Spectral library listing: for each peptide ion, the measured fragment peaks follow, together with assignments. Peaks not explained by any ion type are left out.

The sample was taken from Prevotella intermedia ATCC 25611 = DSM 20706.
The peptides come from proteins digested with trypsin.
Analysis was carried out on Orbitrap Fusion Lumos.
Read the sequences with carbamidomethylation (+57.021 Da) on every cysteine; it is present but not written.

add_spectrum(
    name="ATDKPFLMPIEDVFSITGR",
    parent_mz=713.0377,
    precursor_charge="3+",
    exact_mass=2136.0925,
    peaks=[(120.080, 14, "imm. F"), (145.096, 4, "a(2)"), (173.092, 4, "b(2)"), (173.128, 8, "SI-CO internal"), (175.118, 8, "y(1)"), (183.149, 42, "PI-CO internal"), (201.123, 5, "SI internal"), (211.144, 24, "PI internal"), (215.139, 4, "IT internal"), (232.140, 10, "y(2)"), (244.129, 4, "DK internal"), (245.077, 4, "ED internal"), (245.128, 11, "PF internal"), (316.162, 7, "y(3)-NH3"), (333.188, 18, "y(3)"), (340.186, 14, "PIE internal"), (345.176, 4, "TDK internal"), (358.212, 17, "PFL internal"), (446.272, 26, "y(4)"), (452.734, 5, "b(8)^2+"), (455.213, 36, "PIED internal"), (489.253, 14, "PFLM internal"), (533.304, 56, "y(5)"), (554.280, 6, "PIEDV internal"), (617.330, 10, "y(11)^2+"), (632.340, 4, "a(6)"), (660.337, 14, "b(6)"), (662.356, 4, "y(6)-H2O"), (680.372, 100, "y(6)"), (682.849, 3, "y(12)^2+"), (745.422, 7, "a(7)"), (773.419, 41, "b(7)"), (779.439, 24, "y(7)"), (876.457, 5, "y(8)-H2O"), (886.445, 7, "b(8)-H2O"), (894.466, 42, "y(8)"), (904.458, 76, "b(8)"), (1005.497, 6, "y(9)-H2O"), (1023.508, 66, "y(9)"), (1114.589, 4, "b(10)"), (1136.593, 18, "y(10)"), (1233.645, 37, "y(11)"), (1358.659, 12, "b(12)")]
)
Estimated confidence: very high

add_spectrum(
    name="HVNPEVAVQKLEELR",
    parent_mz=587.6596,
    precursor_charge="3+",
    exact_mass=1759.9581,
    peaks=[(101.071, 9, "imm. Q"), (110.071, 54, "imm. H"), (171.113, 11, "VA internal"), (175.119, 23, "y(1)"), (209.139, 81, "a(2)"), (212.103, 13, "NP internal"), (227.102, 13, "PE internal"), (237.134, 58, "b(2)"), (288.203, 48, "y(2)"), (289.140, 9, "b(5)^2+"), (326.171, 13, "PEV internal"), (333.167, 44, "b(3)-H2O"), (338.674, 23, "b(6)^2+"), (341.146, 16, "NPE internal"), (351.177, 32, "b(3)"), (374.193, 13, "b(7)^2+"), (394.237, 14, "y(6)^2+"), (417.246, 18, "y(3)"), (440.214, 14, "VNPE internal"), (449.261, 11, "y(7)-H2O^2+"), (449.757, 13, "y(7)-NH3^2+"), (507.801, 11, "y(8)^2+"), (546.288, 39, "y(4)"), (577.273, 43, "b(5)"), (592.853, 12, "y(10)^2+"), (659.372, 100, "y(5)"), (676.341, 45, "b(6)"), (705.901, 53, "y(12)^2+"), (747.378, 75, "b(7)"), (754.409, 12, "y(13)-NH3^2+"), (754.911, 13, "y(13)-NH3^2+ isotope"), (762.922, 50, "y(13)^2+"), (787.467, 77, "y(6)"), (812.456, 12, "y(14)^2+"), (812.959, 13, "y(14)^2+ isotope"), (846.445, 35, "b(8)"), (897.511, 9, "y(7)-H2O"), (898.501, 26, "y(7)-NH3"), (915.525, 69, "y(7)"), (974.500, 17, "b(9)"), (1014.593, 33, "y(8)"), (1085.630, 50, "y(9)"), (1184.699, 20, "y(10)")]
)
Estimated confidence: very high

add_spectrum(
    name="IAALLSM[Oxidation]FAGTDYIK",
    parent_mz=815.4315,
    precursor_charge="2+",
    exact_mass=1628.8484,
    peaks=[(136.076, 8, "imm. Y"), (157.133, 28, "a(2)"), (185.128, 64, "b(2)"), (256.165, 100, "b(3)"), (260.196, 10, "y(2)"), (298.212, 8, "ALL internal"), (341.254, 24, "a(4)"), (369.250, 21, "b(4)"), (696.357, 19, "y(6)"), (914.458, 15, "y(8)"), (1084.530, 25, "y(10)-CH4SO"), (1148.533, 32, "y(10)"), (1197.612, 11, "y(11)-CH4SO")]
)
Estimated confidence: very high

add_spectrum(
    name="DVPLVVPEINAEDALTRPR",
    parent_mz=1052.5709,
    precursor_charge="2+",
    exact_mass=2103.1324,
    peaks=[(175.119, 8, "y(1)"), (183.149, 21, "PL-CO internal"), (187.107, 11, "a(2)"), (200.139, 7, "IN-CO internal"), (211.144, 73, "PL internal"), (215.102, 8, "b(2)"), (227.102, 7, "PE internal"), (228.134, 8, "IN internal"), (272.172, 16, "y(2)"), (310.212, 100, "VPL internal"), (312.155, 48, "b(3)"), (397.244, 10, "a(4)"), (409.281, 36, "VPLV internal"), (425.239, 62, "b(4)"), (454.230, 6, "PEIN internal"), (496.313, 12, "a(5)"), (524.308, 58, "b(5)"), (623.376, 11, "b(6)"), (628.341, 14, "y(11)^2+"), (696.416, 10, "y(6)-NH3"), (713.441, 66, "y(6)"), (732.875, 6, "y(13)-NH3^2+"), (741.388, 60, "y(13)^2+"), (790.922, 20, "y(14)^2+"), (811.441, 7, "y(7)-NH3"), (828.468, 13, "y(7)"), (840.457, 11, "y(15)^2+"), (937.013, 7, "y(17)-NH3^2+"), (945.524, 60, "y(17)^2+"), (946.026, 81, "y(17)^2+ isotope"), (995.058, 45, "y(18)^2+"), (995.560, 73, "y(18)^2+ isotope"), (1044.060, 19, "precursor-NH3^2+"), (1125.563, 7, "y(10)-NH3"), (1142.589, 9, "y(10)"), (1255.671, 7, "y(11)"), (1463.757, 23, "y(13)-H2O"), (1464.745, 60, "y(13)-NH3"), (1481.767, 97, "y(13)"), (1562.824, 7, "y(14)-H2O"), (1563.815, 15, "y(14)-NH3"), (1580.835, 22, "y(14)")]
)
Estimated confidence: very high

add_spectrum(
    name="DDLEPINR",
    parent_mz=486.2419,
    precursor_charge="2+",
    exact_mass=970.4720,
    peaks=[(86.096, 100, "imm. L/I"), (112.086, 5, "imm. R-NH3"), (175.118, 27, "y(1)"), (231.061, 14, "b(2)"), (316.150, 5, "a(3)"), (499.298, 53, "y(4)"), (628.346, 11, "y(5)"), (741.423, 5, "y(6)")]
)
Estimated confidence: very high